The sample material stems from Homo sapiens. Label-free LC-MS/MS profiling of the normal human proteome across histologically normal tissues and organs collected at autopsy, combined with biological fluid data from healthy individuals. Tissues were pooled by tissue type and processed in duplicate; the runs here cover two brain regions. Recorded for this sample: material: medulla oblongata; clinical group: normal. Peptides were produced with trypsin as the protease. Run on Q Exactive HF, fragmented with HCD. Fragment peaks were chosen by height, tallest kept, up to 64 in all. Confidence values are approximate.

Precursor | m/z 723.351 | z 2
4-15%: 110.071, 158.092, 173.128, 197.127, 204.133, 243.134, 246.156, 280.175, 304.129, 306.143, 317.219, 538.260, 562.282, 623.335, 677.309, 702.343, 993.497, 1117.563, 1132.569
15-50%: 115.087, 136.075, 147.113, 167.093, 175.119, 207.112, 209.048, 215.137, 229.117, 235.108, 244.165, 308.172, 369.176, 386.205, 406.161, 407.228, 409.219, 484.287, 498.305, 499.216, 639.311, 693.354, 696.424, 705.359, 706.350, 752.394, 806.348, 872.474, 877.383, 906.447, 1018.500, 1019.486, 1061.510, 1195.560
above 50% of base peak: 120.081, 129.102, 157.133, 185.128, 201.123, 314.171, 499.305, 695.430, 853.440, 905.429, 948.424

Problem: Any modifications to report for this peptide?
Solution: No, none to report.

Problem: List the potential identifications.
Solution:
- FSSDRTITEYAR [99%]

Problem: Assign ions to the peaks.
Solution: 175.119: y1, 246.156: y2, 409.219: y3, 538.260: y4, 639.311: y5, 752.394: y6, 853.440: y7, 235.108: b2, 158.092: y1-NH3, 304.129: b3-H2O, 1019.486: b9-H2O, 207.112: a2, 120.081: imm F, 136.075: imm Y

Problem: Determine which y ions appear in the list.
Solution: y1, y2, y3, y4, y5, y6 and y7.

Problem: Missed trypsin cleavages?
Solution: Yes: after R5 (1 in all).